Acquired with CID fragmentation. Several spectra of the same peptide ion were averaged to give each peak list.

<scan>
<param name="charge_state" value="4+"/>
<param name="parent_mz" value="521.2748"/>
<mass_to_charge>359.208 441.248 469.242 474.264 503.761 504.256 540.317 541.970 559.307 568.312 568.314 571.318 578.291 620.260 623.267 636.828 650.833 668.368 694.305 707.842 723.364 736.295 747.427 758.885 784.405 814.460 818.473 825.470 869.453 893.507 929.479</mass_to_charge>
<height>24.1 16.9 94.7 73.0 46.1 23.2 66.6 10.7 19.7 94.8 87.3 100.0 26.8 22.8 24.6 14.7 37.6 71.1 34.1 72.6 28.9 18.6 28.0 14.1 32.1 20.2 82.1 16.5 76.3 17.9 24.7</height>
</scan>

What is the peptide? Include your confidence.
* RPSQVIGMHFFNPPPVMK, probability 0.99

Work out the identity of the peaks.
359.208 [y3-H2O], 441.248 [a4], 469.242 [b4], 474.264 [y4], 503.761 [b9^2], 504.256 [b9^2 M+1], 540.317 [a5], 568.314 [b5], 571.318 [y5], 650.833 [b11^2], 668.368 [y6], 707.842 [b12^2], 869.453 [b8], 929.479 [y8]

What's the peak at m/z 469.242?
The ion observed at m/z 469.242 is b4. It represents the first 4 residues (RPSQ), charge 1+.

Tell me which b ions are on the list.
b4, b5, b8, b9, b11 and b12.